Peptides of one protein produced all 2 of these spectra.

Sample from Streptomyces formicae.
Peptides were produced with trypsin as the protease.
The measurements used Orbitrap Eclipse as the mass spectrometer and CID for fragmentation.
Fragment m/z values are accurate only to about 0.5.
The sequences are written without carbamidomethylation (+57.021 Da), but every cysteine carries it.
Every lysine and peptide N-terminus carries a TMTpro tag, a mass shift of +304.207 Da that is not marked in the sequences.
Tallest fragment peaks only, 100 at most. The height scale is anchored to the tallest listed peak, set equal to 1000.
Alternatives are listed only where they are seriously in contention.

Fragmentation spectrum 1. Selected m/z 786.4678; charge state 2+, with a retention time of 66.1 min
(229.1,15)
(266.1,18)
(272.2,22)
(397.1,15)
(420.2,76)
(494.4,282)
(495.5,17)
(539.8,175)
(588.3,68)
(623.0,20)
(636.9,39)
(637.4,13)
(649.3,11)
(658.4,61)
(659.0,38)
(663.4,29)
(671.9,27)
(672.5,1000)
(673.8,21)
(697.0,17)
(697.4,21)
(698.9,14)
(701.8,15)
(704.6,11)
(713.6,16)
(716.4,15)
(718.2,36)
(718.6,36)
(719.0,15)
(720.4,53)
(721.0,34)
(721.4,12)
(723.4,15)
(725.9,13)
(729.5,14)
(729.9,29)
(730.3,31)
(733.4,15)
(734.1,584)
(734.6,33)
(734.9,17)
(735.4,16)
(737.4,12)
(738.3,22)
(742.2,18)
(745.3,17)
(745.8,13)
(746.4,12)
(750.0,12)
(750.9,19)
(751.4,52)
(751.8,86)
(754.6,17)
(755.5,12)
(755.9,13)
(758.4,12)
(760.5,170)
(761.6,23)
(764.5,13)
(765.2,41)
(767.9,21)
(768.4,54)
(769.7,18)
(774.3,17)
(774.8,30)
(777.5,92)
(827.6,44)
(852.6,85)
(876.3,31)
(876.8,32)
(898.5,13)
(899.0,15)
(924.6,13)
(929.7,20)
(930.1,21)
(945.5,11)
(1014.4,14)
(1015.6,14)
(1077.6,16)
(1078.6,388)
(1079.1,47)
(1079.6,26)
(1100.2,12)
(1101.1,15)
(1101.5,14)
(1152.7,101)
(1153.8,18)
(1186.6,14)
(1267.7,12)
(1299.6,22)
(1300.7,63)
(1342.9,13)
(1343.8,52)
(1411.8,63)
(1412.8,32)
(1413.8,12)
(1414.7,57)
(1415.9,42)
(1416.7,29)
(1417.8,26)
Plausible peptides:
1. DKPEPPAPL [99%]
Interpreted peaks: 494.4 -> y5; 720.4 -> y7; 1152.7 -> y8; 420.2 -> b1; 852.6 -> b2; 1078.6 -> b4; 539.8 -> b4++; 1343.8 -> b7; 672.5 -> b7++; 777.5 -> p-H2O++; 495.5 -> y5 isotope; 1153.8 -> y8 isotope

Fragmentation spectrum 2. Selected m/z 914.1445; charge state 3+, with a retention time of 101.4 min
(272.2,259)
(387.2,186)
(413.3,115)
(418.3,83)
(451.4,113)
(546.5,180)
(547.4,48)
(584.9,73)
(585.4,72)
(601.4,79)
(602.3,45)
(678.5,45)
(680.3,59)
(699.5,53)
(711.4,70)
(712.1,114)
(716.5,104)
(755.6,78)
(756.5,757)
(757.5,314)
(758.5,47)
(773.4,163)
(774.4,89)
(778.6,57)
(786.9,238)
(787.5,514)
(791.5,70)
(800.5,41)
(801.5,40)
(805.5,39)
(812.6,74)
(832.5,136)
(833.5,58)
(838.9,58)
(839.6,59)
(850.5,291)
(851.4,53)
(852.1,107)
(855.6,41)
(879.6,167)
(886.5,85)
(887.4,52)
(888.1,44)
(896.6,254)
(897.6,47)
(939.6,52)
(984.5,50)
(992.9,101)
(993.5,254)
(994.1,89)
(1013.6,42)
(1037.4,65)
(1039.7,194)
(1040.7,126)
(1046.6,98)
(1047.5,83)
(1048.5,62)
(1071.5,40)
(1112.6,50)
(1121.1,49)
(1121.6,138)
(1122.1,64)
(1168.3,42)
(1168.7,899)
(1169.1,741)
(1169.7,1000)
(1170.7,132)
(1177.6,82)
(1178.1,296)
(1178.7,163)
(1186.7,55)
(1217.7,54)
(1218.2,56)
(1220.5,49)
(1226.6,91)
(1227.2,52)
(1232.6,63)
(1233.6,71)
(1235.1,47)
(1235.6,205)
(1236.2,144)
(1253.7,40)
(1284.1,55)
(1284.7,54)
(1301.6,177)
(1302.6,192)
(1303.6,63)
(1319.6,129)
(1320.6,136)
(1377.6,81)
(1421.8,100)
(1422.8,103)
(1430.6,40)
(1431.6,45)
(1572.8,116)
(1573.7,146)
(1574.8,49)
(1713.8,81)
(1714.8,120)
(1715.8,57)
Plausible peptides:
1. LQPLPWEPGVSWCLGDTIDPR [99%]
Interpreted peaks: 272.2 -> y2; 387.2 -> y3; 601.4 -> y5; 716.5 -> y6; 773.4 -> y7; 886.5 -> y8; 1046.6 -> y9; 1232.6 -> y10; 1319.6 -> y11; 1572.8 -> y14; 786.9 -> y14++; 992.9 -> y17++; 418.3 -> b1; 546.5 -> b2; 756.5 -> b4; 1039.7 -> b6; 1168.7 -> b7; 1421.8 -> b10; 711.4 -> b10++; 1121.1 -> b17++; 1177.6 -> b18++; 1235.1 -> b19++; 699.5 -> y6-NH3; 1301.6 -> y11-H2O; 1302.6 -> y11-NH3; 547.4 -> b2 isotope; 757.5 -> b4 isotope; 774.4 -> y7 isotope; 887.4 -> y8 isotope; 1040.7 -> b6 isotope; 1047.5 -> y9 isotope; 1303.6 -> y11-NH3 isotope; 1422.8 -> b10 isotope

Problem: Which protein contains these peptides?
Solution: Glutamine synthetase family protein (KY5_2596, A0A291Q867).

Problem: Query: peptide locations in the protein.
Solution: LQPLPWEPGVSWCLGDTIDPR (98-118), DKPEPPAPL (385-393).

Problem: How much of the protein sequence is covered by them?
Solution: A total of 30 of 462 residues (6%).